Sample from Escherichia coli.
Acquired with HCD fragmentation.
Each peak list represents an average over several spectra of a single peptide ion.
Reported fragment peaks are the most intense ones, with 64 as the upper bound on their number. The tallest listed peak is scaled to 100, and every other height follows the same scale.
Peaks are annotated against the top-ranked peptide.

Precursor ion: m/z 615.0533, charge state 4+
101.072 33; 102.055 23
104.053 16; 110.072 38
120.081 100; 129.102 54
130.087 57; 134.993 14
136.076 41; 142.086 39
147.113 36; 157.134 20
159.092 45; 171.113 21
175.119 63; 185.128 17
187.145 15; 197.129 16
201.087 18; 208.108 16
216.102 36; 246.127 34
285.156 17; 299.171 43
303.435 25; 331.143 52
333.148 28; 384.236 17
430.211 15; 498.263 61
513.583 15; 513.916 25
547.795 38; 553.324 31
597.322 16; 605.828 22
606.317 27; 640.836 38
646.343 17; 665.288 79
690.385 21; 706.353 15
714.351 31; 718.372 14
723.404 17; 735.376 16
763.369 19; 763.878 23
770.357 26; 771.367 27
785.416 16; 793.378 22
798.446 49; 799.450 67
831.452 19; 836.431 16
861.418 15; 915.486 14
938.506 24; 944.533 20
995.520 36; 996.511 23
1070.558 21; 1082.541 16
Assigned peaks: 175.119 (y1), 553.324 (y5), 690.385 (y6), 938.506 (y8), 995.520 (y9), 498.263 (y9 2+), 547.795 (y10 2+), 640.836 (y11 2+), 714.351 (y12 2+), 771.367 (y14 2+), 171.113 (b2), 299.171 (b3), 430.211 (internal GQLM), 101.072 (Imm-Q), 104.053 (Imm-M), 110.072 (Imm-H), 120.081 (Imm-F), 159.092 (Imm-W), 996.511 (y9 13C)
First choice: IGQLMGTSQGGM[+15.9949]WVGTFHGLAHR [low, 50%]; IGQLM[+15.9949]GTSQGGMWVGTFHGLAHR [low, 50%]
The fragments leave the site open.
Source protein: DNA helicase II (uvrD, P03018)
Organism: Escherichia coli